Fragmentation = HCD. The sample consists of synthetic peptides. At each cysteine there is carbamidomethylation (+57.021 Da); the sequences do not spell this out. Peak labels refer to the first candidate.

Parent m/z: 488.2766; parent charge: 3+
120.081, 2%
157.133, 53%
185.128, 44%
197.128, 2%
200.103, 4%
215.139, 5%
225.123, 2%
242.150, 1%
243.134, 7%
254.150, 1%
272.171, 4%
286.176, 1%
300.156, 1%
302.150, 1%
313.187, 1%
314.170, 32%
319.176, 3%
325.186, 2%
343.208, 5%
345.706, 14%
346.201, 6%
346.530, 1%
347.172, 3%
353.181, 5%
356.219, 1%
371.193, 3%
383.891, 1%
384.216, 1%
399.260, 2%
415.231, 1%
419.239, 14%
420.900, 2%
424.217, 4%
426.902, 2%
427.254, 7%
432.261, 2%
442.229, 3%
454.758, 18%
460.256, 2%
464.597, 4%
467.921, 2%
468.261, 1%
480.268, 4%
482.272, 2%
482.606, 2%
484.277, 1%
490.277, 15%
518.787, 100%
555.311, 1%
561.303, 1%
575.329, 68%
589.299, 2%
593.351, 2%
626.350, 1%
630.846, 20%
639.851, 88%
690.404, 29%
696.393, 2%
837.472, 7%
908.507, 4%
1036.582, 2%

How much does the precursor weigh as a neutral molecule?
1461.808 Da, obtained as 3 × (m/z − 1.00728).

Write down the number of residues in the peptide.
Peptide length = 14 residues.

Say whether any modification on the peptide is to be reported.
Modifications to report: none.

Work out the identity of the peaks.
272.171 [y2]; 343.208 [y3]; 480.268 [y4]; 593.351 [y5]; 690.404 [y6]; 345.706 [y6++]; 837.472 [y7]; 419.239 [y7++]; 908.507 [y8]; 454.758 [y8++]; 490.277 [y9++]; 518.787 [y10++]; 575.329 [y11++]; 383.891 [y11+++]; 639.851 [y12++]; 426.902 [y12+++]; 696.393 [y13++]; 464.597 [y13+++]; 185.128 [b2]; 314.170 [b3]; 427.254 [b4]; 484.277 [b5]; 555.311 [b6]; 626.350 [b7]; 630.846 [y12-H2O++]; 157.133 [a2]; 286.176 [a3]; 399.260 [a4]; 482.272 [prec-H2O+++]; 482.606 [prec-NH3+++]; 200.103 [internal GAA]; 215.139 [internal LE-CO]; 225.123 [internal LE-H2O]; 242.150 [internal LGA]; 243.134 [internal LE]; 300.156 [internal ELG]; 313.187 [internal LGAA]; 347.172 [internal GAAF]; 356.219 [internal LEL]; 371.193 [internal ELGA]; 120.081 [immonium F]

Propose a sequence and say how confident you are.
{"ALELGAAFPLHAPR": "confident"}